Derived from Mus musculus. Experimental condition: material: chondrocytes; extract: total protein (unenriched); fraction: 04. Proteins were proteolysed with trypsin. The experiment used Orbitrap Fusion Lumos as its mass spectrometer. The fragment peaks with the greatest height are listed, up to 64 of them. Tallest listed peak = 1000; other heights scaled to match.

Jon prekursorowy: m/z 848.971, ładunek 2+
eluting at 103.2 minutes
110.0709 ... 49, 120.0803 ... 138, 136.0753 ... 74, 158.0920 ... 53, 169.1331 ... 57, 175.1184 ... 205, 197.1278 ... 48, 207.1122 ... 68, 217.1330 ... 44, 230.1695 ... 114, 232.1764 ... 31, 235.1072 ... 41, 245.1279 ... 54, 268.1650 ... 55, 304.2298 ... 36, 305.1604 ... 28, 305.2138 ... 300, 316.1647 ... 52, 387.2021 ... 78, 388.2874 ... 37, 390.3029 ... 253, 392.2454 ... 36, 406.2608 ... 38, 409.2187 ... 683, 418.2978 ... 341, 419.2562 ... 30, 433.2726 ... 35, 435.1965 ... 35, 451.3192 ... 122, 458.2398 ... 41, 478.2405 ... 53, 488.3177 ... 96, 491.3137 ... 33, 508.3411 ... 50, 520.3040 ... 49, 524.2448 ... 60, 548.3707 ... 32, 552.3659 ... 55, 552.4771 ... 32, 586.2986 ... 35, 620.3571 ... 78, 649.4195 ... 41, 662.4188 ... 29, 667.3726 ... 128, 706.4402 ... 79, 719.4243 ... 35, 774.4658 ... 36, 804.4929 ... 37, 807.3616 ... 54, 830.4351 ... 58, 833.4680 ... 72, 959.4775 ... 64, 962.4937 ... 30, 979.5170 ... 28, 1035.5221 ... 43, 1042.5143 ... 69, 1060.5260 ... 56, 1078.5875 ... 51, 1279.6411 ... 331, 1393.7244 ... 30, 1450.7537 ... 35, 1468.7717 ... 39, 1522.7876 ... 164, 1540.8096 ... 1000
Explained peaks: 175.1184 y1+ +R | 409.2187 y3+ +SF | 524.2448 y4+ +N[+0.9840] | 1035.5221 y10+ | 1279.6411 y12+ +PF | 418.2978 b1+ +[+304.2071]-L | 662.4188 b3+ +PF | 804.4929 b5+ +AA | 158.0920 y1-NH3+ | 305.1604 y2-NH3+ | 390.3029 a1+ | 316.1647 internal PFA | 387.2021 internal PFAA | 458.2398 internal PFAAA | 586.2986 internal PFAAAQ | 120.0803 F immonium | 305.2138 cleaved tag
Interpretation: [+304.2071]-LPFAAAQIGN[+0.9840]SFR
Confidence: 0.99
Mods: a TMTpro tag on the N-terminus and deamidation on N10
Elemental formula: C72[13C]7H122N18[15N]2O21
Calculated monoisotopic mass: 1695.9269 Da
Matched intensity: 43%
Bond coverage: 6 of 12
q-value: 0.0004
Source protein: Glycine--tRNA ligase (Gars1, Q9CZD3)
Location: 309-321
Neutral mass: 1695.927 Da
Stretches of unproven order: P2-F3, A6-G9, S11-F12